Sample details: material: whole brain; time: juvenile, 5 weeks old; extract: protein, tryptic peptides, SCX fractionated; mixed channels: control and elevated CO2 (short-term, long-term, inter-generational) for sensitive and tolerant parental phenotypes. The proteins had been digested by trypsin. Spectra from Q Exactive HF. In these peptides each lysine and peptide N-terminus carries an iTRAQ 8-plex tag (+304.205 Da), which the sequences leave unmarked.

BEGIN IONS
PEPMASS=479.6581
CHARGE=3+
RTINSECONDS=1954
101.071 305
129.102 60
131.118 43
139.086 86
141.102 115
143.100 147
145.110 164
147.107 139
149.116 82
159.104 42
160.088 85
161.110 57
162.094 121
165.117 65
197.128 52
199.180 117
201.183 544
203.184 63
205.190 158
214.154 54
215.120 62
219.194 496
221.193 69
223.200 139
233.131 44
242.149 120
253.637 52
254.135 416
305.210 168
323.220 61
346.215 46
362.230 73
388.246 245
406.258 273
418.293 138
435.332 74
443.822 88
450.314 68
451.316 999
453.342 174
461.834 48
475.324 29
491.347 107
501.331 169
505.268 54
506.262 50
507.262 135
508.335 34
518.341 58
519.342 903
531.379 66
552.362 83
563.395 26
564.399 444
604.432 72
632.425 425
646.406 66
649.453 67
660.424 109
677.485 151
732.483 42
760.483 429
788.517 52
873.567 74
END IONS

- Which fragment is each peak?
  immonium Q: 101.071
LQ-CO internal: 214.154
LQ internal: 242.149
whole tag: 305.210
b1+: 406.258
y1+: 451.316
a2+: 491.347
b2-H2O+: 501.331
b2+: 519.342
y2+: 564.399
a3+: 604.432
b3+: 632.425
y3+: 677.485
b4+: 760.483
y4-NH3+: 788.517
b5+: 873.567

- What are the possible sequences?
  TLLQLLK
Probability: 0.95

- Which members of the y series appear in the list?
  y1, y2 and y3.

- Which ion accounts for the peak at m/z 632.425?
  m/z 632.425 is assigned as b3+, that is, the first 3 residues (TLL), charge 1+.